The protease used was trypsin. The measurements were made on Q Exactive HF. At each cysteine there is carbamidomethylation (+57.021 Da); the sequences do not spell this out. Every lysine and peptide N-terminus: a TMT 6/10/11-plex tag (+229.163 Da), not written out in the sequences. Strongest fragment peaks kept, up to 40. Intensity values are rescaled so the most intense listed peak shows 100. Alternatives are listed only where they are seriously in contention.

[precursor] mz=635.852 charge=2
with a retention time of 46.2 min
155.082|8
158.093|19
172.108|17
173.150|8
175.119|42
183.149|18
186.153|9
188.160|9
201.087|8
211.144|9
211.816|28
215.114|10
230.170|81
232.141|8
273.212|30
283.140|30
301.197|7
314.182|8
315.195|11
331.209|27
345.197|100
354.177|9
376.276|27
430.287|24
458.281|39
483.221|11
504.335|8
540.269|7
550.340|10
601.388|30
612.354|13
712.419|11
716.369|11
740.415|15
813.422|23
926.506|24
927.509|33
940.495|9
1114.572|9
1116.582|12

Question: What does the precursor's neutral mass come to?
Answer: In daltons, 1269.689, from (m/z − 1.00728) × 2.

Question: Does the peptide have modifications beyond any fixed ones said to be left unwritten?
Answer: No reportable modification.

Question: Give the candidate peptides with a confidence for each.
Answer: DLPGQAEVGR, 99%

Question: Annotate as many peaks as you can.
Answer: 155.08 -> internal PG, 158.09 -> y1-NH3, 175.12 -> y1, 183.15 -> internal LP-CO, 201.09 -> internal AE, 211.14 -> internal LP, 215.11 -> y2-NH3, 230.17 -> tag ion, 232.14 -> y2, 283.14 -> internal PGQ, 314.18 -> y3-NH3, 331.21 -> y3, 345.20 -> b1, 354.18 -> internal PGQA, 430.29 -> a2, 458.28 -> b2, 483.22 -> internal PGQAE, 612.35 -> b4, 712.42 -> a5, 716.37 -> y7, 740.42 -> b5, 813.42 -> y8, 926.51 -> y9, 940.50 -> b7

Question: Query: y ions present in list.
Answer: y1, y2, y3, y7, y8 and y9.